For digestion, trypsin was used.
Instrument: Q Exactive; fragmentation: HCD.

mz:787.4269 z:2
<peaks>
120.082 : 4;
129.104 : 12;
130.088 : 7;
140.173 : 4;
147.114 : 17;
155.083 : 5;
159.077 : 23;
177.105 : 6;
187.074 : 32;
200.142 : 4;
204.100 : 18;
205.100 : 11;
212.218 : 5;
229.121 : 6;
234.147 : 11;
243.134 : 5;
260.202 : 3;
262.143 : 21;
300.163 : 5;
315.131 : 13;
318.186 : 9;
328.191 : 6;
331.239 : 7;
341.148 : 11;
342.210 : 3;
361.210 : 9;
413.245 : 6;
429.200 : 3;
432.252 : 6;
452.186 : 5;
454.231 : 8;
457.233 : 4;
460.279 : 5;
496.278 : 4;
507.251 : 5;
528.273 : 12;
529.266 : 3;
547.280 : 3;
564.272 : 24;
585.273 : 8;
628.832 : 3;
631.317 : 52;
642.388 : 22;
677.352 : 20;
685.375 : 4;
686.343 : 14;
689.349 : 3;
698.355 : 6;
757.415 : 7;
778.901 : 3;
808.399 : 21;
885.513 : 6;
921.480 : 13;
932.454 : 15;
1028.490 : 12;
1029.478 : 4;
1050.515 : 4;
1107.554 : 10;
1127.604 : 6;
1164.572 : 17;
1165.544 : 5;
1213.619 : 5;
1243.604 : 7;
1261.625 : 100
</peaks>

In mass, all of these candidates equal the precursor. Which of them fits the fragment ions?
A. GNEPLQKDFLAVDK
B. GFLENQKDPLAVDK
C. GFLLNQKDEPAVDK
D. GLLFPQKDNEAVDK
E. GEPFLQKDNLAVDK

Answer: B
The b and y ion matches total 5 for A, 14 for B, 9 for C, 5 for D and 6 for E.

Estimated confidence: secure
Annotated peaks: 147.11 -> y1, 262.14 -> y2, 361.21 -> y3, 432.25 -> y4, 642.39 -> y6, 757.42 -> y7, 885.51 -> y8, 1127.60 -> y10, 628.83 -> y11^2+, 685.38 -> y12^2+, 205.10 -> b2, 318.19 -> b3, 932.45 -> b8, 1213.62 -> b11, 129.10 -> y1-H2O, 130.09 -> y1-NH3, 177.11 -> a2, 778.90 -> precursor-NH3^2+, 496.28 -> PLAVD internal, 120.08 -> F immonium